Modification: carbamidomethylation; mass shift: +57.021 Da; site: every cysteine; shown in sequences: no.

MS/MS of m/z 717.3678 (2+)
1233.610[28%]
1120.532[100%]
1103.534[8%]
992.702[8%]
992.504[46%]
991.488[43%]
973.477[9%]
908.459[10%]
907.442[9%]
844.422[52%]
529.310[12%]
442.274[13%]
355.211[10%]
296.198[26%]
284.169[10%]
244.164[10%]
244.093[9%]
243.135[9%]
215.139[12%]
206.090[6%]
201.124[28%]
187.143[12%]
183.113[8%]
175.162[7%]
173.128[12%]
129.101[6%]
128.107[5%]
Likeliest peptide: VTIEFSDSSIAHK, 0.99
PTMs: none | Elemental formula: C63H100N16O22 | Mass error: +0.9 ppm | Share of listed intensity explained: 72% | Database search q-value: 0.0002
Fragment matches:
* 284.169 = y(2)
* 355.211 = y(3)
* 844.422 = y(8)
* 991.488 = y(9)
* 1120.532 = y(10)
* 1233.610 = y(11)
* 201.124 = b(2)
* 129.101 = y(1)-H2O
* 973.477 = y(9)-H2O
* 183.113 = b(2)-H2O
* 296.198 = b(3)-H2O
* 173.128 = a(2)
* 187.143 = internal TI-CO
* 215.139 = internal TI
* 243.135 = internal IE

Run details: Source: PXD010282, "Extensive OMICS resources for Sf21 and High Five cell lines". Organisms in this study: Spodoptera frugiperda and Trichoplusia ni. Sample conditions: strain: High Five; material: cells; extract: tryptic peptides, high pH reversed-phase prefractionated; method: MaxQuant Andromeda peak list, HCD FTMS. Enzyme used for proteolysis: trypsin. Fragment m/z values are singly charged equivalents where a charge could be assigned, and as recorded otherwise.